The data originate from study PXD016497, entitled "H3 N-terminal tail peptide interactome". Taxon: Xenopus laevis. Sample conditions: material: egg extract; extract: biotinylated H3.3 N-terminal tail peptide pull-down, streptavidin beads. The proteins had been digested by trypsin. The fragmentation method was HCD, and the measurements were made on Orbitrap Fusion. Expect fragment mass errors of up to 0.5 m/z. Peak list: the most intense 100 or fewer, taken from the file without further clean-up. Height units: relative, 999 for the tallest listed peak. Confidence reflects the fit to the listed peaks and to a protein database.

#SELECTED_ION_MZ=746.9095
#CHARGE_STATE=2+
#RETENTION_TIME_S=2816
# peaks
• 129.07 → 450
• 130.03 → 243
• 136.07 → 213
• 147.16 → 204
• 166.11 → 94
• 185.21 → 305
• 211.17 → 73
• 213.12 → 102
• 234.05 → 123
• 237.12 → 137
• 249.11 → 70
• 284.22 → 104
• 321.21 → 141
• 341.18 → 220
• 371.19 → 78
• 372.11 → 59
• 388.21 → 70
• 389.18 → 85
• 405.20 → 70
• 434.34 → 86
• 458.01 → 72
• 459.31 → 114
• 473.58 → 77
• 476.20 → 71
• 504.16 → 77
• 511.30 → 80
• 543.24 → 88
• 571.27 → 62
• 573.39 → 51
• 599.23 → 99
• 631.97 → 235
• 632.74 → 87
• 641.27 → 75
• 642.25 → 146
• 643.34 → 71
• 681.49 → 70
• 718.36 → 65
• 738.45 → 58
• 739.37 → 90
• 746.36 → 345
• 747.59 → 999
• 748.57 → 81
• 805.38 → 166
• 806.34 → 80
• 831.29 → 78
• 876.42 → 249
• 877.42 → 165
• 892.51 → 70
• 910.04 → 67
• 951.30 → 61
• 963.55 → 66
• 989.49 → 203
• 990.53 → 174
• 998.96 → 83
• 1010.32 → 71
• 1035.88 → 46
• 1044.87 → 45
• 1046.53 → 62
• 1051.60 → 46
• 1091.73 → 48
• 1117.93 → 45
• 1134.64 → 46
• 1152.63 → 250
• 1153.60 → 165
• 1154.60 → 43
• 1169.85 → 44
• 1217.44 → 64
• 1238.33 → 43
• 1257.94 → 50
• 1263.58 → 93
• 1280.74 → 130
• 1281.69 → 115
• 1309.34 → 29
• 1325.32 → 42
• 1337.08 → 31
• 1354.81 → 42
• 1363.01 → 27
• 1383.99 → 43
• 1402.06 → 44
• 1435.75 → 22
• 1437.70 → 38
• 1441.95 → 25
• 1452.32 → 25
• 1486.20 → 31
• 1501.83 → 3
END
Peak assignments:
147.16,y1 +K
284.22,y2 +H
371.19,y3 +S
543.24,y5 +AT
642.25,y6 +V
805.38,y7 +Y
876.42,y8 +A
989.49,y9 +L
1152.63,y10 +Y
1280.74,y11 +Q
213.12,b2 +VI
341.18,b3 +Q
504.16,b4 +Y
129.07,y1-H2O
1263.58,y11-NH3
599.23,b5-H2O
185.21,a2
476.20,a4
136.07,imm Y
643.34,y6 isotope
806.34,y7 isotope
877.42,y8 isotope
1153.60,y10 isotope
1281.69,y11 isotope
Putative peptide: VIQYLAYVATSHK (99%)
Mods: none
Precursor mass error: -2.8 ppm
Explained intensity: 41%
Bond coverage: 10 of 12
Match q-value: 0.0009
Residues whose order the peaks leave open: V1-I2, A9-T10